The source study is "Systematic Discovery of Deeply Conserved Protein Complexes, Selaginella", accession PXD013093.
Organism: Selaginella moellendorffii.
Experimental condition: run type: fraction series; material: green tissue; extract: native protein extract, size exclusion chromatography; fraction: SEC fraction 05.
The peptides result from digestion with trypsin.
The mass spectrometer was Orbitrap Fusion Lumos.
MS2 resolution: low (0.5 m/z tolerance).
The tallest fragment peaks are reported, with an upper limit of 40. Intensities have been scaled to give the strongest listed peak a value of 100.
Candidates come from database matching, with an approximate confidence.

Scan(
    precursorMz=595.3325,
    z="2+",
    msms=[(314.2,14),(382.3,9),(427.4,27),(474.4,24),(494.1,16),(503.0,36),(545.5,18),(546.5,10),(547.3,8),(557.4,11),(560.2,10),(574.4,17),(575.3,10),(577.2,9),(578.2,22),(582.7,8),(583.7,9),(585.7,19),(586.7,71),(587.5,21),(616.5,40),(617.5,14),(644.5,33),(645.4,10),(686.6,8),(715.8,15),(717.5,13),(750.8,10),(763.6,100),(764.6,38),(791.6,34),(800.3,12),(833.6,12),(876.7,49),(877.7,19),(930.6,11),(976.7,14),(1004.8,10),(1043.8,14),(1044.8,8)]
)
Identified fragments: y5 = 545.5; y6 = 616.5; y7 = 763.6; y8 = 876.7; y9 = 1004.8; y9^2 = 503.0; y10^2 = 560.2; b3 = 314.2; b4 = 427.4; b5 = 574.4; b9 = 930.6; b10 = 1043.8; y9-H2O^2 = 494.1; b5-NH3 = 557.4; prec-H2O^2 = 586.7; y6 13C = 617.5; y7 13C = 764.6; y8 13C = 877.7; b10 13C = 1044.8
Top hit: ANQLFADAVIK - secure, 99%
Mods: none
Mass error: +0.1 ppm
Bonds covered: 8 of 10